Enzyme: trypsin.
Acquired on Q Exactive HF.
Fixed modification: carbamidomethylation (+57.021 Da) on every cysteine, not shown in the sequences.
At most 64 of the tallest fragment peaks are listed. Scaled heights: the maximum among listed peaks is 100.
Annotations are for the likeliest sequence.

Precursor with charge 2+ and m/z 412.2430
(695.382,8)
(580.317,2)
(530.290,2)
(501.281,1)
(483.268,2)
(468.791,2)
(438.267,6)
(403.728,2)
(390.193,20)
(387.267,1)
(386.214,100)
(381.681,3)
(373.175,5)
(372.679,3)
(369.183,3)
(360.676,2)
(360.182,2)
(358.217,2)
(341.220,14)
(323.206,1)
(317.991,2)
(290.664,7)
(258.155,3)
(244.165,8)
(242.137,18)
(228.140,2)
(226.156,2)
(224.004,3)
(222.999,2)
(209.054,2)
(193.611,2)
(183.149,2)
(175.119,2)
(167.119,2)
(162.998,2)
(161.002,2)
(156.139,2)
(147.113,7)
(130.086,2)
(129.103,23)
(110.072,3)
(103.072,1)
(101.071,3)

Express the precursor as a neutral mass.
822.471 Da, found by subtracting 1.00728 from the m/z and multiplying the difference by 2.

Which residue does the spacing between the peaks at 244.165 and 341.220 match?
The residue mass of proline (P) is 97.053, which matches the gap of 97.055.

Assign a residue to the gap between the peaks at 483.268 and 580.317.
That is a gap of 97.049, so it matches proline (P) (residue mass 97.053).

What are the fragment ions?
imm(Q) 101.07; y1-H2O 129.10; y1-NH3 130.09; y1 147.11; y2-H2O 226.16; b4++ 242.14; y2 244.17; b2 258.16; b5++ 290.66; y3-H2O 323.21; y3 341.22; a3 358.22; b3-NH3 369.18; b3 386.21; precursor-NH3++ 403.73; y4 438.27; b4 483.27; b5 580.32

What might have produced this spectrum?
{"RTQPPPK": "very strong"}